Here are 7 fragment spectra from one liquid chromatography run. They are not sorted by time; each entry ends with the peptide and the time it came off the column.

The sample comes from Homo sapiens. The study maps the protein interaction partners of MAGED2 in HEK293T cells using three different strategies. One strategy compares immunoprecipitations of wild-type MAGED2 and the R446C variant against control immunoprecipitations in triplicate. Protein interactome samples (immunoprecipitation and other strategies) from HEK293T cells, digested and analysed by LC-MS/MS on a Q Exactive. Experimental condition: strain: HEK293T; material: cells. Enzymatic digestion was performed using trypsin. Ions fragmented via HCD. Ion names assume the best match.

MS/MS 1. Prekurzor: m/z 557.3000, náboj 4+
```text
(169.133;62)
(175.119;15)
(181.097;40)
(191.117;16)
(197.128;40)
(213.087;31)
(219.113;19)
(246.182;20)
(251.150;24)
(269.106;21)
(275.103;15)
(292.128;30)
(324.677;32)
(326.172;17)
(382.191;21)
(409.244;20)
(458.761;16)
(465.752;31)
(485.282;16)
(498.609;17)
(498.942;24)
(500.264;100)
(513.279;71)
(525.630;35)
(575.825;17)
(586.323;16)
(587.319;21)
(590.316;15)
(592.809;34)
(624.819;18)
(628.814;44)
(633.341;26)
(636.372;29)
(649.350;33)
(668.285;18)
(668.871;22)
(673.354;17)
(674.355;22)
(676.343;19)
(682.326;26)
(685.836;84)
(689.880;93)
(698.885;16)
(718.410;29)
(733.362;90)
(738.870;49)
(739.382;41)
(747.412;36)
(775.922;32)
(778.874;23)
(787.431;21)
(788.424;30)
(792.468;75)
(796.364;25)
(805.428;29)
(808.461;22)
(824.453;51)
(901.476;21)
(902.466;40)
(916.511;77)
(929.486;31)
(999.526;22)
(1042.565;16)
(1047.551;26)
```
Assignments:
718.410,y6
916.511,y8 +PT
458.761,y8^2
1047.551,y9 +M
592.809,y10^2 +H
649.350,y11^2 +L
698.885,y12^2 +V
747.412,y13^2 +P
498.609,y13^3
775.922,y14^2 +G
513.279,b4
676.343,b5 +Y
733.362,b6 +G
929.486,b8 +PV
1042.565,b9 +L
590.316,b10^2 +H
689.880,y12-H2O^2
485.282,a4
382.191,int LHM
498.942,y13^3 13C
Sequences that fit:
1) LRNEYGPVLHMPTSKENLK - confident, 99%
RT: 69.3 min

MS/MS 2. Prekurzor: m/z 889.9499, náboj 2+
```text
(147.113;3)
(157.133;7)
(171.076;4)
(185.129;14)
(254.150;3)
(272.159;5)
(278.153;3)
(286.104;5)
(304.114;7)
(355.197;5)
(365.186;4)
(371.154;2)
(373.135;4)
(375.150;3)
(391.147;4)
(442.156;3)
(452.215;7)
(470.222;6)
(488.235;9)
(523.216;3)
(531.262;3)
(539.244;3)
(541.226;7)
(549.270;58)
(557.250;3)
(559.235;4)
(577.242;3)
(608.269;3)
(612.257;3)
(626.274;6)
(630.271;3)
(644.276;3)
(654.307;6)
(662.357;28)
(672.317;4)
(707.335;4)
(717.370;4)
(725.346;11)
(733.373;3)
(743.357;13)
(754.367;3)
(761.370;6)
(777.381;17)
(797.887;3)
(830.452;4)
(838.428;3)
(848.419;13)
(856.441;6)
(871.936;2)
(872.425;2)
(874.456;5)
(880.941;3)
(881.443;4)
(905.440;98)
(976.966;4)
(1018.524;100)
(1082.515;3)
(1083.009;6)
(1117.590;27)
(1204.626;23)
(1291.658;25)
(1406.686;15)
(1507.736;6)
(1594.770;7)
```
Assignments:
147.113,y1 +K
278.153,y2 +M
365.186,y3 +S
452.215,y4 +S
549.270,y5 +P
662.357,y6 +L
777.381,y7 +D
848.419,y8 +A
905.440,y9 +G
1018.524,y10 +L
1117.590,y11 +V
1204.626,y12 +S
1291.658,y13 +S
1406.686,y14 +N(+0.98)
1507.736,y15 +T
754.367,y15^2
1594.770,y16 +S
797.887,y16^2
185.129,b2 +LA
272.159,b3 +S
488.235,b5 +TN(+0.98)
761.370,b8 +SSV
874.456,b9 +L
531.262,y5-H2O
254.150,b3-H2O
355.197,b4-H2O
470.222,b5-H2O
743.357,b8-H2O
856.441,b9-H2O
157.133,a2
733.373,a8
880.941,parent-H2O^2
881.443,parent-NH3^2
286.104,int STN(+0.98)-H2O
304.114,int STN(+0.98)
375.150,int ASTN(+0.98)
391.147,int STN(+0.98)S
Sequences that fit:
1) LASTN(+0.98)SSVLGADLPSSMK - confident, 99%
RT: 101.5 min

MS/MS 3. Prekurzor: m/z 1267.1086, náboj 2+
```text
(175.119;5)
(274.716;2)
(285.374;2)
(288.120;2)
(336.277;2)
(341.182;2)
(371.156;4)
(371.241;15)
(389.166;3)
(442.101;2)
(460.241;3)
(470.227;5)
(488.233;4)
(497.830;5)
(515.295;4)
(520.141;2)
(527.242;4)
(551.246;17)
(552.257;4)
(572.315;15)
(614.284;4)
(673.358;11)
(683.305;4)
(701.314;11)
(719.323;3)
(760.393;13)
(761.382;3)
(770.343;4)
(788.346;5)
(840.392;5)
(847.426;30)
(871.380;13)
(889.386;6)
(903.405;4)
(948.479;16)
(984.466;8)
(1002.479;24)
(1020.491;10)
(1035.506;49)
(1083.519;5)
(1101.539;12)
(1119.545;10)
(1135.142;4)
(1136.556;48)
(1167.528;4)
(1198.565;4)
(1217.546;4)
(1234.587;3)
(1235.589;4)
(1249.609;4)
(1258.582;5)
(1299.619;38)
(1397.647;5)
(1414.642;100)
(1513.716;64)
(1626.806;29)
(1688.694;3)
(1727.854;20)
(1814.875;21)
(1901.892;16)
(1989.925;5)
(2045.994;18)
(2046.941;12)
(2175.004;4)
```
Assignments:
175.119,y1 +R
371.241,y3 +PV
515.295,y5 +GS
572.315,y6 +G
673.358,y7 +T
760.393,y8 +S
847.426,y9 +S
948.479,y10 +T
1035.506,y11 +S
1136.556,y12 +T
1299.619,y13 +Y
1414.642,y14 +D
1513.716,y15 +V
1626.806,y16 +L
1727.854,y17 +T
1814.875,y18 +S
1901.892,y19 +S
2045.994,y21 +GS
2175.004,y22 +E
1217.546,y25^2 +TGT
488.233,b5
719.323,b8 +GSS
1020.491,b11 +STL
1119.545,b12 +V
1234.587,b13 +D
1397.647,b14 +Y
341.182,b4-H2O
470.227,b5-H2O
527.242,b6-H2O
614.284,b7-H2O
701.314,b8-H2O
788.346,b9-H2O
889.386,b10-H2O
1002.479,b11-H2O
1101.539,b12-H2O
460.241,a5
1258.582,parent-NH3^2
288.120,int GTE
389.166,int TGTE
1235.589,b13 13C
Sequences that fit:
1) VTGTEGSSSTLVDYTSTSSTGGSPVR - confident, 99%
RT: 76.2 min

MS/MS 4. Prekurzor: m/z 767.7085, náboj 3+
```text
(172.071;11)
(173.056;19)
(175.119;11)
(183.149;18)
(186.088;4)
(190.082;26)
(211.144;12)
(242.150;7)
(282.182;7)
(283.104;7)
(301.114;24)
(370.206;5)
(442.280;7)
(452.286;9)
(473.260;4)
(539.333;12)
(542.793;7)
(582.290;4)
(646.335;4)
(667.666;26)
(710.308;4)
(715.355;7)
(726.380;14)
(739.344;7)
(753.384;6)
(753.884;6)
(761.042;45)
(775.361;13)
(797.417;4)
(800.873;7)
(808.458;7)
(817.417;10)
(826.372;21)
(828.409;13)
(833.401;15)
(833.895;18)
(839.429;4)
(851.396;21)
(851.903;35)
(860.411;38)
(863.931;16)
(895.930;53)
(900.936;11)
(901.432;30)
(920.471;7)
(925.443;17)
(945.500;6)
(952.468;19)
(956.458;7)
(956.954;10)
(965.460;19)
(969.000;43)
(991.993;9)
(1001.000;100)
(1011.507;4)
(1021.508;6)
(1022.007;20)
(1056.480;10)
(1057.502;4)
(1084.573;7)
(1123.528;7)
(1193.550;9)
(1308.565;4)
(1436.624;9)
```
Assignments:
175.119,y1 +R
739.344,y7
826.372,y8 +S
925.443,y9 +V
1056.480,y10 +M
1193.550,y11 +H
1308.565,y12 +D
1436.624,y13 +Q
775.361,y14^2 +I
860.411,y16^2 +GL
895.930,y17^2 +A
952.468,y18^2 +L
1001.000,y19^2 +P
667.666,y19^3
173.056,b2 +DG
301.114,b3 +Q
582.290,b6 +PLA
710.308,y13-NH3^2
828.409,y16-CH4SO^2
851.396,y16-H2O^2
851.903,y16-NH3^2
863.931,y17-CH4SO^2
920.471,y18-CH4SO^2
969.000,y19-CH4SO^2
991.993,y19-H2O^2
283.104,b3-H2O
183.149,int PL-CO
186.088,int GQ
211.144,int PL
242.150,int IQ
282.182,int PLA
452.286,int PLAGL
Sequences that fit:
1) DGQPLAGLIQDHMVSGASM(+15.99)TTR - confident, 99%
RT: 113.2 min

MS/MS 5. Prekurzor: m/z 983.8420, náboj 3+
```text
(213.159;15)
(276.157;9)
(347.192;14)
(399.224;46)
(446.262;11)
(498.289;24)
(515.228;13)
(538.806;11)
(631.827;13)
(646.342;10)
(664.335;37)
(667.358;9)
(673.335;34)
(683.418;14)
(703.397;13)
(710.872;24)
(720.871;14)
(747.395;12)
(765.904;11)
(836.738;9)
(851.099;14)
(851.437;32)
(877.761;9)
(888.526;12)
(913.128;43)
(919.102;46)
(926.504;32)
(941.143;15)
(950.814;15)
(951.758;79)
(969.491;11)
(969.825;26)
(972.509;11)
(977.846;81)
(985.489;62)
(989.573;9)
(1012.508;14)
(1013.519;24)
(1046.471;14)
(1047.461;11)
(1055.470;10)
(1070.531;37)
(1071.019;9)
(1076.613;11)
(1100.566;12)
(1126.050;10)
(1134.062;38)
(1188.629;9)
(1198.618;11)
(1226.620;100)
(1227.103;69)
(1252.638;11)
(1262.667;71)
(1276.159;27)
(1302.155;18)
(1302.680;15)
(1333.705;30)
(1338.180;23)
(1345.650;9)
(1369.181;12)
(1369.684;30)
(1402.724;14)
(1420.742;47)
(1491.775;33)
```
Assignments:
276.157,y2 +EK
347.192,y3 +A
446.262,y4 +V
703.397,y6 +KE
888.526,y8 +GK
989.573,y9 +T
1076.613,y10 +S
538.806,y10^2
1262.667,y12 +GE
631.827,y12^2
1333.705,y13 +A
667.358,y13^2
1420.742,y14 +S
710.872,y14^2
1491.775,y15 +A
1012.508,y21^2
1134.062,y23^2 +QD
1226.620,y25^2 +GK
1276.159,y26^2 +V
1369.181,y28^2 +GE
913.128,y28^3
213.159,b2 +VL
399.224,b4 +GE
498.289,b5 +V
683.418,b7 +GK
926.504,b9 +QD
1013.519,b10 +S
1100.566,b11 +S
1345.650,b14 +SAS
673.335,b14^2
1252.638,b26^2
1302.155,b27^2 +V
1188.629,y11-NH3
1402.724,y14-H2O
664.335,b14-H2O^2
720.871,b15-H2O^2
977.846,parent-H2O^3
1369.684,y28^2 13C
Sequences that fit:
1) VLGEVGKQDSSSASLASAGESTGKKEVAEK - confident, 99%
RT: 53.7 min

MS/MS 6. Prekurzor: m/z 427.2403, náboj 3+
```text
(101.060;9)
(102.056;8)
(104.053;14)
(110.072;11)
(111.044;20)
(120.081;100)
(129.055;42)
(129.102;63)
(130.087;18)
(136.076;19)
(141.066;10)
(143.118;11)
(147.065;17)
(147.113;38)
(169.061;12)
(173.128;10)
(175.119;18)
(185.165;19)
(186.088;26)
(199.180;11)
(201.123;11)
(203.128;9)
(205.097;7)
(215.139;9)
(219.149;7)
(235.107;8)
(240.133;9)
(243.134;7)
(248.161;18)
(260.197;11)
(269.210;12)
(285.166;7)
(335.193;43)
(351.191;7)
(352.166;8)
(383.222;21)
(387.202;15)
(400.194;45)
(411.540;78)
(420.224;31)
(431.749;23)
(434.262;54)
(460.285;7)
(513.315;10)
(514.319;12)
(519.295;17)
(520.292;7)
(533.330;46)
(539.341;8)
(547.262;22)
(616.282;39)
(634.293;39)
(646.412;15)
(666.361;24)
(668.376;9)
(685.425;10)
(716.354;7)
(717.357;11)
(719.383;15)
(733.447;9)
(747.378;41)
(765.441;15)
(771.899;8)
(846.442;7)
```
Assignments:
147.113,y1 +K
248.161,y2 +T
335.193,y3 +S
434.262,y4 +V
533.330,y5 +V
646.412,y6 +L
733.447,y7 +S
285.166,b2 +RQ
400.194,b3 +D
547.262,b4 +F
634.293,b5 +S
747.378,b6 +L
846.442,b7 +V
129.102,y1-H2O
130.087,y1-NH3
616.282,b5-H2O
719.383,a6
173.128,int SL-CO
201.123,int SL
235.107,int FS
120.081,Imm-F
Sequences that fit:
1) RQDFSLVVSTK - confident, 99%
RT: 65.6 min

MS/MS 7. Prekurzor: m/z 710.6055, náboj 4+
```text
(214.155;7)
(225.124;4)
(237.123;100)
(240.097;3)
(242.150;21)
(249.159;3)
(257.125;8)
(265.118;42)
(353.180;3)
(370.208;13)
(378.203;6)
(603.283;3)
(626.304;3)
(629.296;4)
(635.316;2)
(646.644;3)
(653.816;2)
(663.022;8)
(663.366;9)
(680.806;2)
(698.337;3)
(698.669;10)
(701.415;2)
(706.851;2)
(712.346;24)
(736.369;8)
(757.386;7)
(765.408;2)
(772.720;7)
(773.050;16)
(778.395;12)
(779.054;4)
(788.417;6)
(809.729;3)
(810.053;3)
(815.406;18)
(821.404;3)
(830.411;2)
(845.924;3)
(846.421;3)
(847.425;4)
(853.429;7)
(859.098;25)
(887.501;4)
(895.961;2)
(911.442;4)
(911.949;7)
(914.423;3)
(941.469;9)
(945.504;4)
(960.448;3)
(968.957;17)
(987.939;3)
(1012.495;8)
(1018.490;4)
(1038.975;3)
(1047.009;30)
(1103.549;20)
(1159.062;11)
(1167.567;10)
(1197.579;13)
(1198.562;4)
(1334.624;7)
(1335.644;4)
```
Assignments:
663.366,y6
778.395,y7 +D
941.469,y8 +Y
1012.495,y9 +A
1197.579,y11 +GQ
1334.624,y12 +H
788.417,y14^2 +KI
845.924,y15^2 +D
911.442,y16^2 +M
968.957,y17^2 +D
1018.490,y18^2 +V
1047.009,y19^2 +G
698.337,y19^3
1103.549,y20^2 +I
1167.567,y21^2 +Q
821.404,y22^3 +Q
859.098,y23^3 +L
265.118,b2 +TY
378.203,b3 +L
960.448,y17-NH3^2
1159.062,y21-NH3^2
237.123,a2
214.155,int LQ-CO
242.150,int LQ
257.125,int QQ
370.208,int LQQ
846.421,y15^2 13C
911.949,y16^2 13C
Sequences that fit:
1) TYLQQIGVDMDKIHGQAYDSTTNLK - confident, 99%
RT: 111.7 min